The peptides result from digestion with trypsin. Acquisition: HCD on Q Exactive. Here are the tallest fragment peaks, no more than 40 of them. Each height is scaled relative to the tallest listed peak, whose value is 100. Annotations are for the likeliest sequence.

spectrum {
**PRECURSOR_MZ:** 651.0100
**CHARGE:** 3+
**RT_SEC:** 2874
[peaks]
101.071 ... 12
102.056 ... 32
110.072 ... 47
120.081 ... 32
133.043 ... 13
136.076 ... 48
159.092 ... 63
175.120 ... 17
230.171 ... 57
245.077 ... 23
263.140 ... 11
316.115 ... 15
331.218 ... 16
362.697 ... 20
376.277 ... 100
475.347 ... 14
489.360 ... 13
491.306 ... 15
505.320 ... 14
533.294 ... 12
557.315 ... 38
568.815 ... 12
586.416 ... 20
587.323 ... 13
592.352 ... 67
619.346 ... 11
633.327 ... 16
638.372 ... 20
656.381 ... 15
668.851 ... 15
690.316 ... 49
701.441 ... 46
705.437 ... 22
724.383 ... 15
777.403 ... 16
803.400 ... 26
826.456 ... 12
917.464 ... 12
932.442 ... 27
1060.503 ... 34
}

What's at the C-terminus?
K (lysine).

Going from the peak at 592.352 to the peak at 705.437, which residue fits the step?
gap=113.085; residue=leucine or isoleucine (L/I); residue mass=113.084

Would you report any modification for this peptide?
Yes, as follows: a TMT 6/10/11-plex tag on the N-terminus and a TMT 6/10/11-plex tag on K12.

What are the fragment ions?
mz,ion
376.277,y1
592.352,y3
159.092,immonium W
230.171,whole tag
690.316,b4
1060.503,b7
102.056,immonium E
932.442,b6
803.400,b5
705.437,y4
331.218,a1
505.320,y2
101.071,immonium Q

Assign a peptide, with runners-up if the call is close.
[TMT6plex]-ETDDLEQWISEK[TMT6plex]
Conf.: high, 99%

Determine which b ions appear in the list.
b4, b5, b6 and b7.

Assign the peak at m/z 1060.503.
What appears at m/z 1060.503 is b7, namely the first 7 residues (ETDDLEQ), charge 1+.